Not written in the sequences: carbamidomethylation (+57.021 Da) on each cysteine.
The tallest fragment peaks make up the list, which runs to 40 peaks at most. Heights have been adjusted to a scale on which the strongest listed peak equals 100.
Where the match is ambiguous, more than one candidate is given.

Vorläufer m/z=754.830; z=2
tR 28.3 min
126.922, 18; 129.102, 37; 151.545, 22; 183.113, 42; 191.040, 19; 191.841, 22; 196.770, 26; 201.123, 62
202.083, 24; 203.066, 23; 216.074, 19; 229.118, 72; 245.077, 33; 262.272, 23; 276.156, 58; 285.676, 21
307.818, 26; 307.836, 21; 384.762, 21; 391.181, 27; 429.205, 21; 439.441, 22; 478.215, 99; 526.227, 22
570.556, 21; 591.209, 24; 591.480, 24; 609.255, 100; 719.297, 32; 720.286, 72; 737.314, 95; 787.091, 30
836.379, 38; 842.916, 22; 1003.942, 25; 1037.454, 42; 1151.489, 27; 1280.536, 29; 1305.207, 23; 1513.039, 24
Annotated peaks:
y2 +EK 276.156
y3 +D 391.181
y4 +S 478.215
y5 +M 609.255
y6 +Q 737.314
y7 +V 836.379
y9 +SN 1037.454
y10 +N 1151.489
y11 +E 1280.536
b2 +LD 229.118
y1-H2O 129.102
y6-H2O 719.297
y6-NH3 720.286
a2 201.123
internal NS 202.083
internal SD 203.066
internal DE 245.077
internal SNVQ 429.205
Peptide matches: {"LDENSNVQMSDEK": "99%"}
Modified residues: none; Molecular formula: C59H97N17O27S; Monoisotopic mass: 1507.6461 Da; Source protein: Cytochrome P450 1A (cyp1a, A0A8C4I822); Protein positions: 299-311; Organism: Dicentrarchus labrax; Order not fixed by the main ion series: L1-D2, S5-N6, E12-K13

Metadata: organism=Dicentrarchus labrax. Experimental condition: material: liver; time: 85 days of feeding. The protease used was trypsin. The peptides were measured on Q Exactive.